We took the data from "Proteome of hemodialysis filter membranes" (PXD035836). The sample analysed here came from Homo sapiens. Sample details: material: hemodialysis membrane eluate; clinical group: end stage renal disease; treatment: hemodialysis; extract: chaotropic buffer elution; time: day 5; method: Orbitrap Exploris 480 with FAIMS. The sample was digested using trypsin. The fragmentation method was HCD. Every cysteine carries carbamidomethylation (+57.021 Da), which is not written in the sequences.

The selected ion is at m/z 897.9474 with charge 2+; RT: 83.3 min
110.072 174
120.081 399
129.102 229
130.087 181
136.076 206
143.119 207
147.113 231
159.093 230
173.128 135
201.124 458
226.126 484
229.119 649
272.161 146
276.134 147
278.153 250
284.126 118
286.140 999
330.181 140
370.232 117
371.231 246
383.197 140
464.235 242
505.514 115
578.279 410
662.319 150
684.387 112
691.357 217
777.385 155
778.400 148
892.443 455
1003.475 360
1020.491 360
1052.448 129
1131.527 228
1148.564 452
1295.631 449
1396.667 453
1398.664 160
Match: VEGLTFQQNSLNWMK
Confidence in the match: almost certain, 99%
Mods: none | Formula: C80H123N21O24S | Monoisotopic mass: 1793.8771 Da | Error: +1.8 ppm | Intensity explained: 73% | Backbone bonds with an ion: 13 of 14 | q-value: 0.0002 | Species: Homo sapiens | Neutral mass: 1793.880 Da
What each peak is:
Imm-F	120.081
y1-H2O	129.102
y1-NH3	130.087
y1	147.113
Imm-W	159.093
a2	201.124
b2	229.119
int GLT	272.161
int FQ	276.134
y2	278.153
b3	286.140
y3	464.235
y4	578.279
y5	691.357
y6	778.400
y7	892.443
y8-NH3	1003.475
y8	1020.491
y9-NH3	1131.527
y9	1148.564
y10	1295.631
y11	1396.667